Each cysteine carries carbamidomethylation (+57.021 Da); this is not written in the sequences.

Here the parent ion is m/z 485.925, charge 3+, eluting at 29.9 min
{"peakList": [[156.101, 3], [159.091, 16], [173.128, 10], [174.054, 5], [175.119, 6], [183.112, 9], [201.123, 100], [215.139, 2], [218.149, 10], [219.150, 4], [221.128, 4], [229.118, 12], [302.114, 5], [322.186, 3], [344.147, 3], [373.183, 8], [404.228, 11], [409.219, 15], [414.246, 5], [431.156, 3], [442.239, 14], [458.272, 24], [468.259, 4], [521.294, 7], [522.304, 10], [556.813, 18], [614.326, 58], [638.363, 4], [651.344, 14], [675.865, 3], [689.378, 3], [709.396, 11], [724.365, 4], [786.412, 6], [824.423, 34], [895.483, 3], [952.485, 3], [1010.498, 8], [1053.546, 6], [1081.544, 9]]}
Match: DLDAVRPVADWAK
Certainty: secure
Theoretical neutral mass: 1454.7518 Da
Precursor neutral mass: 1454.753 Da
Order not shown by the fragments: D1-L2, V5-R6, P7-D10, A12-K13
Interpreted peaks: 218.149 y2, 404.228 y3, 786.412 y7, 521.294 y9(2+), 556.813 y10(2+), 614.326 y11(2+), 229.118 b2, 344.147 b3, 201.123 a2, 302.114 DW internal, 442.239 DAVR internal, 159.091 W immonium

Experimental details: The sample originates from Nicotiana benthamiana. Recorded for this sample: material: leaf; treatment: biotin labelling; time: 30 min; extract: streptavidin enrichment of biotinylated proteins. The sample was digested using trypsin. Acquired on Q Exactive with HCD.